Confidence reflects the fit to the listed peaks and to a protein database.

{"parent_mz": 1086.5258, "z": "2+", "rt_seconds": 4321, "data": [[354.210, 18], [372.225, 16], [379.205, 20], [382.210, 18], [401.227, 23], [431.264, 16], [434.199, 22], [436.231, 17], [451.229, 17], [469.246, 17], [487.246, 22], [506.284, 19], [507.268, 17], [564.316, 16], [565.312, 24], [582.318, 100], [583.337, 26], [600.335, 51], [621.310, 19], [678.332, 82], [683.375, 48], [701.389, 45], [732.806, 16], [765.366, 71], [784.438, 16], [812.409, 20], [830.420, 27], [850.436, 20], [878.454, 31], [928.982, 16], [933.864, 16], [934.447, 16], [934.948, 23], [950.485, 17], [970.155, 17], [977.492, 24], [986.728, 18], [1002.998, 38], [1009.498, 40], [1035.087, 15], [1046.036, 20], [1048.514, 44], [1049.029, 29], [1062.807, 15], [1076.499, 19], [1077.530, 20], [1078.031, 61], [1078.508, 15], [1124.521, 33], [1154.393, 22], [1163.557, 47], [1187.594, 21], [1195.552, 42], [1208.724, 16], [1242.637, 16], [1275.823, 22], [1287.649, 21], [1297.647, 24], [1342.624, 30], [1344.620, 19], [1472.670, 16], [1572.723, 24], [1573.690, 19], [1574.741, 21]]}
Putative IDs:
- [+57.0215]-AGTLSITEFADMLSGNAGGFR	0.75
- something unlisted	0.25
Observed mass: 2171.037 Da
Peak labels:
| m/z | ion |
|---|---|
| 379.205 | y3 |
| 382.210 | b4-H2O |
| 436.231 | y4 |
| 469.246 | b5-H2O |
| 487.246 | b5 |
| 507.268 | y5 |
| 582.318 | b6-H2O |
| 600.335 | b6 |
| 621.310 | y6 |
| 678.332 | y7 |
| 683.375 | b7-H2O |
| 701.389 | b7 |
| 765.366 | y8 |
| 812.409 | b8-H2O |
| 830.420 | b8 |
| 878.454 | y9 |
| 934.447 | y18-H2O(2+) |
| 934.948 | y18-NH3(2+) |
| 977.492 | b9 |
| 1009.498 | y10 |
| 1048.514 | b10 |
| 1077.530 | precursor-H2O(2+) |
| 1124.521 | y11 |
| 1163.557 | b11 |
| 1195.552 | y12 |
| 1342.624 | y13 |
| 1572.723 | y15 |

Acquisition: Source species: Homo sapiens. Conditions of this sample: strain: FreeStyle 293-F; material: cells; treatment: biotinylated GCGR antagonist; dose: 1 µM; time: 10 min. Proteolysis: trypsin.